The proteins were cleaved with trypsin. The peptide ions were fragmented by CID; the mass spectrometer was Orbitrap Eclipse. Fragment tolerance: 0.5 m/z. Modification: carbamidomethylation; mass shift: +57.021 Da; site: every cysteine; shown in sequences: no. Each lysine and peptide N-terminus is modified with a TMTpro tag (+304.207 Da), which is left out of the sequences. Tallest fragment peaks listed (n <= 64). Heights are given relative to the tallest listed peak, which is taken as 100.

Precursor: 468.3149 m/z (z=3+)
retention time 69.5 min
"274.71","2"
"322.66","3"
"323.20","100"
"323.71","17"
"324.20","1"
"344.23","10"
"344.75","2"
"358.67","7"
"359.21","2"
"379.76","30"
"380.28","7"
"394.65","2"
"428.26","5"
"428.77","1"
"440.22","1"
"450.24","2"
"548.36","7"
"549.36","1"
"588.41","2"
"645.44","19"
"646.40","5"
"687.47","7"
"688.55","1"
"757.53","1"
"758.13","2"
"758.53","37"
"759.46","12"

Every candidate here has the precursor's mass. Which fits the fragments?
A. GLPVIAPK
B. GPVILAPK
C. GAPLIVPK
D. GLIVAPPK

Answer: D

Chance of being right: 0.99
Ion assignments: y3++ = 323.20, b4++ = 344.23, y4++ = 358.67, b5++ = 379.76, b6++ = 428.26, y2 = 548.36, y2 M+1 = 549.36, b3 = 588.41, y3 = 645.44, y3 M+1 = 646.40, b4 = 687.47, b4 M+1 = 688.55, b5 = 758.53, b5 M+1 = 759.46